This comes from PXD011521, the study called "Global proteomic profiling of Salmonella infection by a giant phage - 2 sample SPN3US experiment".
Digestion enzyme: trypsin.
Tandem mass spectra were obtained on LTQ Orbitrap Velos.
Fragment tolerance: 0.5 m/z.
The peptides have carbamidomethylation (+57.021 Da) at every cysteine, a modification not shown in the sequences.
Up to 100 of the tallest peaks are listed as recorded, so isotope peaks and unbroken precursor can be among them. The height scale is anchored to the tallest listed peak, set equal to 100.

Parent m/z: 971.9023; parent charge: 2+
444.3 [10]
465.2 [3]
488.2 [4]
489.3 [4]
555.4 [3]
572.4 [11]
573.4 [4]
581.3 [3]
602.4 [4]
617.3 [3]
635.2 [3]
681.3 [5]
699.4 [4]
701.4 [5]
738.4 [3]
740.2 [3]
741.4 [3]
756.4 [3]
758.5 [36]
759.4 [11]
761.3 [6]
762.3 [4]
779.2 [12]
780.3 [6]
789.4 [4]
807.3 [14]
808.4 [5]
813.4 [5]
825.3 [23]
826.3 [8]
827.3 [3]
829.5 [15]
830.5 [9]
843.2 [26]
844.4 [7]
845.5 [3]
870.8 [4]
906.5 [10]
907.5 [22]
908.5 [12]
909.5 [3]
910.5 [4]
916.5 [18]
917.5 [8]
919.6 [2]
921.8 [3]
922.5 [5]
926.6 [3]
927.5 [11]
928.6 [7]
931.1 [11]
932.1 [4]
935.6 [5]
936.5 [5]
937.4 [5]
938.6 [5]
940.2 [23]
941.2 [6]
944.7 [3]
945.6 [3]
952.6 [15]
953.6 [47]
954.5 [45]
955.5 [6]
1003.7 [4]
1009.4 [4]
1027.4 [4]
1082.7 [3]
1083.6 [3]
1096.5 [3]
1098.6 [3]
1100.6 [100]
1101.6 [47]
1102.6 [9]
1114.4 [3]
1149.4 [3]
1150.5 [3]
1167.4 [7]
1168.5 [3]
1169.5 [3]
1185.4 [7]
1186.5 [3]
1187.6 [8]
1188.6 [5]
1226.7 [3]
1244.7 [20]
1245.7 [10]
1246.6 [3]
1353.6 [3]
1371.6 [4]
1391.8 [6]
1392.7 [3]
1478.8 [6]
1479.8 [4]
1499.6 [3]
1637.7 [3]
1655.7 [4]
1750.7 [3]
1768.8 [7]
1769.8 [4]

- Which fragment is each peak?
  {"444.3": "y(4)", "572.4": "y(5) +Q", "701.4": "y(6) +E", "758.5": "y(7) +G", "829.5": "y(8) +A", "916.5": "y(9) +S", "1003.7": "y(10) +S", "1100.6": "y(11) +P", "1187.6": "y(12) +S", "1244.7": "y(13) +G", "1391.8": "y(14) +M[Oxidation]", "1478.8": "y(15) +S", "813.4": "y(16)++ +M[Oxidation]", "465.2": "b(4)", "699.4": "b(6) +SM[Oxidation]", "756.4": "b(7) +G", "843.2": "b(8) +S", "1027.4": "b(10) +PS", "1114.4": "b(11) +S", "1185.4": "b(12) +A", "1371.6": "b(14) +GE", "1499.6": "b(15) +Q", "1655.7": "b(17) +GV", "1768.8": "b(18) +L", "555.4": "y(5)-NH3", "741.4": "y(7)-NH3", "1226.7": "y(13)-H2O", "681.3": "b(6)-H2O", "738.4": "b(7)-H2O", "825.3": "b(8)-H2O", "1009.4": "b(10)-H2O", "1096.5": "b(11)-H2O", "1167.4": "b(12)-H2O", "1637.7": "b(17)-H2O", "1750.7": "b(18)-H2O", "573.4": "y(5) isotope", "759.4": "y(7) isotope", "826.3": "b(8)-H2O isotope", "830.5": "y(8) isotope", "844.4": "b(8) isotope", "917.5": "y(9) isotope", "1101.6": "y(11) isotope", "1168.5": "b(12)-H2O isotope", "1186.5": "b(12) isotope", "1188.6": "y(12) isotope", "1245.7": "y(13) isotope", "1392.7": "y(14) isotope", "1479.8": "y(15) isotope", "1769.8": "b(18) isotope"}

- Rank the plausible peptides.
  SDDM[Oxidation]SM[Oxidation]GSPSSAGEQGVLR 0.99